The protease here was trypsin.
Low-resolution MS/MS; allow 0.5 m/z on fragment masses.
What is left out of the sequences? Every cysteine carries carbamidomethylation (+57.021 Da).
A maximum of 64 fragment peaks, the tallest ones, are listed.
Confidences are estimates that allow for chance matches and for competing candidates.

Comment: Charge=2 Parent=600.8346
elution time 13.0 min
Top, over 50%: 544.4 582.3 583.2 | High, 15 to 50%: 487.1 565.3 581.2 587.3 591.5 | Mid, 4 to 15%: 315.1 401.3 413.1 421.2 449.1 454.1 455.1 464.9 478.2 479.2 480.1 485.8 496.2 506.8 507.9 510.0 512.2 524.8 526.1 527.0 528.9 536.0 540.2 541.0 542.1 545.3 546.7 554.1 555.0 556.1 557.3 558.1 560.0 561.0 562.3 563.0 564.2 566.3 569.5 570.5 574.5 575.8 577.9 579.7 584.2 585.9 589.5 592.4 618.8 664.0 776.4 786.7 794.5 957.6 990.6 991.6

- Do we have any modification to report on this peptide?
  Nope.

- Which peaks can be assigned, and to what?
  562.3,y5
990.6,y8 +WEL
544.4,y9++ +P
526.1,b4
487.1,y8-H2O++
591.5,p-H2O++
991.6,y8 13C

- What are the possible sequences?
  IPWELLQSSK
Assignment confidence: 95%
Could also be: none

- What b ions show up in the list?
  b4.

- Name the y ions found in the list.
  y5, y8 and y9.

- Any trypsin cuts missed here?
  There are none.

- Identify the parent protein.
  Elongator complex protein 4 (Elp4, Q9ER73), residues 188 to 197.